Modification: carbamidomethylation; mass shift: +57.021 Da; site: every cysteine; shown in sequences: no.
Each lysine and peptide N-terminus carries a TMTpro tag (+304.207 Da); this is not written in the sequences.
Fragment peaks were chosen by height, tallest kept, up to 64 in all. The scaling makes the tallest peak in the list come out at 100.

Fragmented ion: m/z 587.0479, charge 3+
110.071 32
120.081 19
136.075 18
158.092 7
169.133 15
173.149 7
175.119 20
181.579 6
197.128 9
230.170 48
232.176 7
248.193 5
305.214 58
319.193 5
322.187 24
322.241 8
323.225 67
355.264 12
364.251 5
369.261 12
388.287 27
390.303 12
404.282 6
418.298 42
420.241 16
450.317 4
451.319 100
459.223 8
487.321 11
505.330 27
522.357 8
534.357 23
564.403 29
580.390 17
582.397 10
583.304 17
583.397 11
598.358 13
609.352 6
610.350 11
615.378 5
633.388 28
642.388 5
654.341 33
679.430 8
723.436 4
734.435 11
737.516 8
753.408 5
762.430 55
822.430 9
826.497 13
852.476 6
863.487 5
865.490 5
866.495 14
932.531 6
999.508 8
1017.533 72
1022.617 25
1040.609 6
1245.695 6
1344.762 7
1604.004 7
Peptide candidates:
1. KPVFDLK	secure, 98%
Modified residues: only the fixed ones
Formula: C65[13C]21H142N12[15N]6O19
Calculated mass: 1758.1225 Da
Explained intensity: 24%
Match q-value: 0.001
Organism: Mus musculus
Observed mass: 1758.122 Da
Order not shown by the fragments: P2-V3
Assigned peaks:
451.319: y1
564.403: y2
679.430: y3
826.497: y4
1022.617: y6
737.516: b1
369.261: b1^2
120.081: Imm-F
305.214: cleaved tag

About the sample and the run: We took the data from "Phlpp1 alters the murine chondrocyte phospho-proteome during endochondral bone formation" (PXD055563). Derived from Mus musculus. Sample conditions: material: chondrocytes; extract: total protein (unenriched); fraction: 09. The digesting enzyme was trypsin. The mass spectrometer used for acquisition was Orbitrap Fusion Lumos.